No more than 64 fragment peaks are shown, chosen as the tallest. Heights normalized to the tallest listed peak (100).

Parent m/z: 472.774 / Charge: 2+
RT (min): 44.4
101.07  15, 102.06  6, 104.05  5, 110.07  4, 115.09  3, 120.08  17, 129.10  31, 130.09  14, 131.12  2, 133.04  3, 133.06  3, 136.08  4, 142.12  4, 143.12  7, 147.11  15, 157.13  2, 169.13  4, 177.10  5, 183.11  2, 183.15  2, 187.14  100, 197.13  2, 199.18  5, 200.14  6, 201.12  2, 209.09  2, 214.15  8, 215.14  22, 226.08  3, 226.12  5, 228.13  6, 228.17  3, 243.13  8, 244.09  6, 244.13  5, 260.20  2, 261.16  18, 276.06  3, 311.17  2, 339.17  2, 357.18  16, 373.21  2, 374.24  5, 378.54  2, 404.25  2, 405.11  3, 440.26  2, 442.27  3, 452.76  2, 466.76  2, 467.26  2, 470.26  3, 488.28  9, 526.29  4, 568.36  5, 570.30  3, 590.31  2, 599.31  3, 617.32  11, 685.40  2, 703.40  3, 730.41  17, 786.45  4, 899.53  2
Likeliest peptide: TLIENLNK (0.99)
PTMs: none | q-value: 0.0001 | Source protein: ER degradation-enhancing alpha-mannosidase-like protein 3 (Edem3, Q2HXL6)
Interpreted peaks:
101.07  15 [unassigned], 102.06  6 [E immonium], 104.05  5 [unassigned], 110.07  4 [unassigned], 115.09  3 [unassigned], 120.08  17 [unassigned], 129.10  31 [y1-H2O], 130.09  14 [y1-NH3], 131.12  2 [unassigned], 133.04  3 [unassigned], 133.06  3 [unassigned], 136.08  4 [unassigned], 142.12  4 [unassigned], 143.12  7 [unassigned], 147.11  15 [y1], 157.13  2 [unassigned], 169.13  4 [unassigned], 177.10  5 [unassigned], 183.11  2 [unassigned], 183.15  2 [unassigned], 187.14  100 [a2], 197.13  2 [b2-H2O], 199.18  5 [unassigned], 200.14  6 [int. NL-CO], 201.12  2 [unassigned], 209.09  2 [unassigned], 214.15  8 [unassigned], 215.14  22 [b2], 226.08  3 [int. EN-H2O], 226.12  5 [unassigned], 228.13  6 [int. NL], 228.17  3 [unassigned], 243.13  8 [int. IE], 244.09  6 [int. EN], 244.13  5 [y2-NH3], 260.20  2 [unassigned], 261.16  18 [y2], 276.06  3 [unassigned], 311.17  2 [unassigned], 339.17  2 [int. IEN-H2O], 357.18  16 [int. IEN], 373.21  2 [unassigned], 374.24  5 [y3], 378.54  2 [unassigned], 404.25  2 [unassigned], 405.11  3 [unassigned], 440.26  2 [unassigned], 442.27  3 [unassigned], 452.76  2 [unassigned], 466.76  2 [unassigned], 467.26  2 [unassigned], 470.26  3 [int. LIEN], 488.28  9 [y4], 526.29  4 [unassigned], 568.36  5 [unassigned], 570.30  3 [unassigned], 590.31  2 [unassigned], 599.31  3 [y5-H2O], 617.32  11 [y5], 685.40  2 [unassigned], 703.40  3 [unassigned], 730.41  17 [y6], 786.45  4 [unassigned], 899.53  2 [unassigned]
Probable co-eluting peptide: IC[Carbamidomethyl]DEITGRVPEK, 3+, precursor 472.91. Ions: y3 at 373.21, y6 at 685.40, y7 at 786.45, y8 at 899.53

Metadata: Species sampled: Mus musculus. Sample details: fraction: SAX fraction pH 11. Protein cleavage by trypsin. These are HCD spectra.